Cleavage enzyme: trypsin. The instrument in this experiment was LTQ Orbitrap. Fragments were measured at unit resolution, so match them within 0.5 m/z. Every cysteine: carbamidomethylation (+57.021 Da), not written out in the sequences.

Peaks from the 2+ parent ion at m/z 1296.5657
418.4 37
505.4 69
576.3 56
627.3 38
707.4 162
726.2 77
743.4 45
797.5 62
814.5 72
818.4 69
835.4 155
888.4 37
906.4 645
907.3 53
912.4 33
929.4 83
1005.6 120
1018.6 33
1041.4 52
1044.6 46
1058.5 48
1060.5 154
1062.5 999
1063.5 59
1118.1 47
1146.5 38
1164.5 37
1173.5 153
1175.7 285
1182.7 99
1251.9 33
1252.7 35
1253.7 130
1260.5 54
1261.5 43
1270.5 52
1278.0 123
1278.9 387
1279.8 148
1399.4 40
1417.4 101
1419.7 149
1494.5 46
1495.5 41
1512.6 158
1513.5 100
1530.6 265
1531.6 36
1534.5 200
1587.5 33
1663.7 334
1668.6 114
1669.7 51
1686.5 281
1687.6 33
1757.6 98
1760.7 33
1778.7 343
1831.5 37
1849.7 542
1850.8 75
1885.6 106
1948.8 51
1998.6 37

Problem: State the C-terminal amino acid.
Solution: It is lysine (K).

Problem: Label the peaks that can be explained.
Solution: y4 418.4, y5 +S 505.4, y6 +A 576.3, y7 +M 707.4, y8 +Q 835.4, y9 +A 906.4, y10 +V 1005.6, y11 +G 1062.5, y12 +I 1175.7, y14 +DE 1419.7, y15 +D 1534.5, y16 +E 1663.7, y17 +D 1778.7, y18 +A 1849.7, y19 +V 1948.8, y21^2 +GN 1060.5, y22^2 +D 1118.1, y23^2 +E 1182.7, b7 743.4, b8 +A 814.5, b9 +D 929.4, b10 +E 1058.5, b11 +D 1173.5, b13 +DE 1417.4, b14 +I 1530.6, b15 +G 1587.5, b16 +V 1686.5, b17 +A 1757.6, b18 +Q 1885.6, y8-NH3 818.4, y9-H2O 888.4, y11-H2O 1044.6, y17-H2O 1760.7, b6-NH3 627.3, b7-NH3 726.2, b9-NH3 912.4, b10-NH3 1041.4, b12-H2O 1270.5, b13-H2O 1399.4, b14-H2O 1512.6, b16-H2O 1668.6, b19-H2O 1998.6, a12 1260.5, y9 isotope 907.3, y11 isotope 1063.5, b14-H2O isotope 1513.5, b14 isotope 1531.6, b16 isotope 1687.6, y18 isotope 1850.8

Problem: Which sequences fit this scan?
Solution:
1. VEEDGNVADEDDEIGVAQMASSPSK - very strong

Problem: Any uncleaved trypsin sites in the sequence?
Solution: None were missed.

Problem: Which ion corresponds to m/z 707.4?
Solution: The ion at m/z 707.4 is y7, corresponding to the last 7 residues (MASSPSK), charge 1+.

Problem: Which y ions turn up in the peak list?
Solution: y4, y5, y6, y7, y8, y9, y10, y11, y12, y14, y15, y16, y17, y18, y19, y21, y22 and y23.

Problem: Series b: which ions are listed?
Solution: b7, b8, b9, b10, b11, b13, b14, b15, b16, b17 and b18.